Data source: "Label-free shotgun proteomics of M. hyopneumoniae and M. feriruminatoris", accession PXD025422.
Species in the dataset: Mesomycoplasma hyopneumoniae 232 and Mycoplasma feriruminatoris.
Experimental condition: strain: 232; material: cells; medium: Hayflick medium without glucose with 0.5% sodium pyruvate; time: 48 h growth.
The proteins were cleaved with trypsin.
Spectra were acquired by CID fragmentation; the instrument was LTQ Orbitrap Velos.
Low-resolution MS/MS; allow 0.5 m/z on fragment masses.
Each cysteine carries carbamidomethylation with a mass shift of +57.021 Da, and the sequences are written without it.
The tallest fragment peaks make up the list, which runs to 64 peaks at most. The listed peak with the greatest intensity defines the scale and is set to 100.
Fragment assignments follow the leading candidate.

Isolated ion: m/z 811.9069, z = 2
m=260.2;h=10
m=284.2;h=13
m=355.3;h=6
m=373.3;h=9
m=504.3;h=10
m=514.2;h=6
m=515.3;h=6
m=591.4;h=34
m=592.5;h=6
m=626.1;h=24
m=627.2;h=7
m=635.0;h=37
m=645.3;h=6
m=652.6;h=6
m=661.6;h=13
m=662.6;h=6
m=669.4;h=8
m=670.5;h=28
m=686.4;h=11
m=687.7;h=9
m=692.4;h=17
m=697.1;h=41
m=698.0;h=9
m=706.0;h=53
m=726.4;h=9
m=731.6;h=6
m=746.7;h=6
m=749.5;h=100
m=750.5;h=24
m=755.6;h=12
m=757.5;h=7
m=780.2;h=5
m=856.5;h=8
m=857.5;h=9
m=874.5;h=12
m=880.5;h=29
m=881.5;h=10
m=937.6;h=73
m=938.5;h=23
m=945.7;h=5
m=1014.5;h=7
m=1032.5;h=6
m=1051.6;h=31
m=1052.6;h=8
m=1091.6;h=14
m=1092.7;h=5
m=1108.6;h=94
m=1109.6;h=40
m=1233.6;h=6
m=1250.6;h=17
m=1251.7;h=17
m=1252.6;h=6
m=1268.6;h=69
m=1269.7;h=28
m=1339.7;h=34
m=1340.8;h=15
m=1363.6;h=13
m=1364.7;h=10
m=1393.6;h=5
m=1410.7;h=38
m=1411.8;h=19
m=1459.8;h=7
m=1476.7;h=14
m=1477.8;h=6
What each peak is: 260.2 (y2 +IK) | 373.3 (y3 +I) | 504.3 (y4 +M) | 591.4 (y5 +S) | 692.4 (y6 +T) | 749.5 (y7 +G) | 880.5 (y8 +M) | 937.6 (y9 +G) | 1051.6 (y10 +N) | 1108.6 (y11 +G) | 1268.6 (y12 +C) | 635.0 (y12²⁺) | 1339.7 (y13 +A) | 670.5 (y13²⁺) | 1410.7 (y14 +A) | 706.0 (y14²⁺) | 755.6 (y15²⁺ +V) | 284.2 (b3 +IVA) | 355.3 (b4 +A) | 515.3 (b5 +C) | 686.4 (b7 +GN) | 874.5 (b9 +GM) | 1032.5 (b11 +GT) | 1250.6 (b13 +SM) | 1363.6 (b14 +I) | 1476.7 (b15 +I) | 731.6 (y7-H2O) | 1251.7 (y12-NH3) | 1393.6 (y14-NH3) | 697.1 (y14-H2O²⁺) | 669.4 (b7-NH3) | 726.4 (b8-NH3) | 856.5 (b9-H2O) | 857.5 (b9-NH3) | 1014.5 (b11-H2O) | 1233.6 (b13-NH3) | 1459.8 (b15-NH3) | 1091.6 (y11-NH3 or a12) | 592.5 (y5+i) | 750.5 (y7+i) | 881.5 (y8+i) | 938.5 (y9+i) | 1052.6 (y10+i) | 1109.6 (y11+i) | 1252.6 (y12-NH3+i) | 1269.7 (y12+i) | 1340.8 (y13+i) | 1364.7 (b14+i) | 1411.8 (y14+i) | 1477.8 (b15+i)
ID: IVAACGNGMGTSMIIK (almost certain, 99%)
Modified residues: only the fixed ones
Molecular formula: C67H119N19O21S3
Monoisotopic mass: 1621.7990 Da
Mass error: +0.1 ppm
Explained intensity: 91%
Protein: Pentitol phosphotransferase enzyme II, B component (sgaB, Q600R7)
Organism: Mesomycoplasma hyopneumoniae
Observed mass: 1621.799 Da